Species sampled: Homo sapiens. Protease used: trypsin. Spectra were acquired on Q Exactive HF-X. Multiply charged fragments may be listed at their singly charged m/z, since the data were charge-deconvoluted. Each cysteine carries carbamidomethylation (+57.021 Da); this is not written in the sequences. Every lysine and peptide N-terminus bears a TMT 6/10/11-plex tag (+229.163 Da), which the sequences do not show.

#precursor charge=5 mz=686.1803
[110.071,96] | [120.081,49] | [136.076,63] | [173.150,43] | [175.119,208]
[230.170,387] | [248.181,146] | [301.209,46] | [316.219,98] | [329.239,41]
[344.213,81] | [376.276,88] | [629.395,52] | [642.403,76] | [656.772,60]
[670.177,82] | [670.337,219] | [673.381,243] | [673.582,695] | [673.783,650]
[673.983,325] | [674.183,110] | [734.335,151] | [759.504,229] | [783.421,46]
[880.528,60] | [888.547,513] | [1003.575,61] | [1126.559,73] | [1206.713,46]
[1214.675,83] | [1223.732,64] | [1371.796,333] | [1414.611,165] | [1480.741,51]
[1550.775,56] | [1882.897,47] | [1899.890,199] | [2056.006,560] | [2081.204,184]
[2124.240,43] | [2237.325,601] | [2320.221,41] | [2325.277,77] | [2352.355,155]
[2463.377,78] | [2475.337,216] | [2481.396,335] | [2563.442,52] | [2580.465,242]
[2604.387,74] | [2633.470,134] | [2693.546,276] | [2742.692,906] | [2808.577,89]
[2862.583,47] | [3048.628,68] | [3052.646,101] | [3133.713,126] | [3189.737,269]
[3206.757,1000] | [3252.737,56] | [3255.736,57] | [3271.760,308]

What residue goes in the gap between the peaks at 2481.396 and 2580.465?
A difference of 99.069 is observed; it matches valine (V), residue mass 99.068.

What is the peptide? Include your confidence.
NM(ox)QDLVEDLKNKYEDEINKR [99%]

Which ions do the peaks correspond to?
- 175.119: y1
- 759.504: y4
- 888.547: y5
- 1003.575: y6
- 2124.240: y11
- 2237.325: y12
- 2352.355: y13
- 2481.396: y14
- 2580.465: y15
- 2693.546: y16
- 2808.577: y17
- 344.213: b1
- 734.335: b4
- 3252.737: b19
- 629.395: y3-NH3
- 2463.377: y14-H2O
- 2563.442: y15-NH3
- 670.337: b4-CH4SO
- 783.421: b5-CH4SO
- 1126.559: b8-CH4SO
- 2475.337: b15-CH4SO
- 2604.387: b16-CH4SO
- 316.219: a1
- 673.381: p-CH4SO^5
- 136.076: immonium Y
- 230.170: intact tag
- 673.582: p-CH4SO^5 isotope
- 673.783: p-CH4SO^5 2nd isotope
- 673.983: p-CH4SO^5 3rd isotope

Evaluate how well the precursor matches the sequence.
Error +0.4 ppm vs. calculated m/z 686.1800.

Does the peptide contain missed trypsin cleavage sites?
3; cleavage was missed after K10, K12 and K19.

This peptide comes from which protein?
Keratin, type II cytoskeletal 6B (KRT6B, P04259), residues 241 to 260 (other genes whose proteins hold it: 1).